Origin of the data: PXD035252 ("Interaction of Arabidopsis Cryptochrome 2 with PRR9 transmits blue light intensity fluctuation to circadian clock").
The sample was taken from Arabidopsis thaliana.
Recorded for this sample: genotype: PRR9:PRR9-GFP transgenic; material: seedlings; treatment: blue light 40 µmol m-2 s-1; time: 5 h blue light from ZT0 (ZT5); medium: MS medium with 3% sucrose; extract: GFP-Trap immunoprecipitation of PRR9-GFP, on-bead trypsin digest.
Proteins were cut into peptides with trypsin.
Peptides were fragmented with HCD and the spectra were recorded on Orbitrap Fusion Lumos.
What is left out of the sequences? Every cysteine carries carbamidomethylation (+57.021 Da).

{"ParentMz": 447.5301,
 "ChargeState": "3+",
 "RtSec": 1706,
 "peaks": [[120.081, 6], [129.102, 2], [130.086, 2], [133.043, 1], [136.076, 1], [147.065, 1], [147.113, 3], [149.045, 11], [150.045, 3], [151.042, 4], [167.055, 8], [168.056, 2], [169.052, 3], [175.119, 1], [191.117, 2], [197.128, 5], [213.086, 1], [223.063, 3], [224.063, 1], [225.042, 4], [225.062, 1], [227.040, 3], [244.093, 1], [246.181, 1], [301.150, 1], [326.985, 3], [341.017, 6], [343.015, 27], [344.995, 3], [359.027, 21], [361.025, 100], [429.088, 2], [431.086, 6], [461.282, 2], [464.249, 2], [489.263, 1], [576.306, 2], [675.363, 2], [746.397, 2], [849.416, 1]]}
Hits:
* CEAMCIDGTKR	0.90
Mods: only the fixed ones
Formula: C51H89N17O19S3
Monoisotopic mass: 1339.5683 Da
Cleavages seen: 4 of 10
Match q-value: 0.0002
Neutral mass: 1339.568 Da
Residues whose order the peaks leave open: C1-M4, C5-I6, G8-K10
What each peak is: 133.04: a1, 175.12: y1, 461.28: y4, 576.31: y5, 849.42: y7